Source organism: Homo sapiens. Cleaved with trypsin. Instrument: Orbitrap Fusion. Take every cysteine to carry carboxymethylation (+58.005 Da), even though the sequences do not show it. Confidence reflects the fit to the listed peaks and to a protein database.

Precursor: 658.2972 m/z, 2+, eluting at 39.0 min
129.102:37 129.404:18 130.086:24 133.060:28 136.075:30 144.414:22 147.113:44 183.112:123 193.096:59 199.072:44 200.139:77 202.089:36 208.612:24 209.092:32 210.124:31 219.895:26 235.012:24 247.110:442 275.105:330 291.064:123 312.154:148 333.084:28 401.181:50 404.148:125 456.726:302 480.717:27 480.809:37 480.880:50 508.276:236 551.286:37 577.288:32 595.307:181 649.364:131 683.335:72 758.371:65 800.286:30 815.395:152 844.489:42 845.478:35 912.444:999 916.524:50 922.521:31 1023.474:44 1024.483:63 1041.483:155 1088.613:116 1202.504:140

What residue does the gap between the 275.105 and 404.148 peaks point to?
The match is glutamate (E): gap 129.043, residue mass 129.043.

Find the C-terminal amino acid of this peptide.
Lysine (K).

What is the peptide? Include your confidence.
{"ICEPGYSPTYK": "very high"}

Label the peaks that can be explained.
y1-H2O 129.102 | y1-NH3 130.086 | imm. Y 136.075 | y1 147.113 | a2 247.110 | b2 275.105 | CE internal 291.064 | b3 404.148 | y8++ 456.726 | y4 508.276 | y5 595.307 | y6 758.371 | y7 815.395 | y8 912.444 | y9-H2O 1023.474 | y9 1041.483 | y10 1202.504